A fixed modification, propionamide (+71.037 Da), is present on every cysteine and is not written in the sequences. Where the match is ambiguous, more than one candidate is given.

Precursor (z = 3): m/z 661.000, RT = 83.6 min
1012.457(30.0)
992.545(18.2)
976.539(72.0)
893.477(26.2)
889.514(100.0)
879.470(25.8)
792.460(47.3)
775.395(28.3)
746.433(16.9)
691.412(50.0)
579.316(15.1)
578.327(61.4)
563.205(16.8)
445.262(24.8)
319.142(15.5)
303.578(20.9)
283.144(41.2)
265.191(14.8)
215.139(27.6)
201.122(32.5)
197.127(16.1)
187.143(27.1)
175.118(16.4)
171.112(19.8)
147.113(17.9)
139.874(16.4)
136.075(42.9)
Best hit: FNGEDIDTISPTLGFNIK
Assignment confidence: 90%
Alternatives: n/a
PTMs: none; Calculated mass: 1979.9840 Da; Intensity explained: 63%; Bond coverage: 8 of 17; Taxon: Bos taurus; Measured neutral mass: 1979.978 Da; Order taken from the database: F1-G3, E4-D5, I6-I9, G14-I17
Marked peaks: y1 147.113, y5 578.327, y6 691.412, y7 792.460, y8 889.514, y8^2 445.262, y9 976.539, b3 319.142, b5 563.205, int. LG 171.112, int. TI-CO 187.143, int. TI-H2O 197.127, int. IS 201.122, int. TI 215.139

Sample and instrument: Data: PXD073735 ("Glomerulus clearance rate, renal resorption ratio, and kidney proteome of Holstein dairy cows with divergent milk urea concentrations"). Taxon: Bos taurus. Protease: trypsin. Data were collected on Q Exactive HF.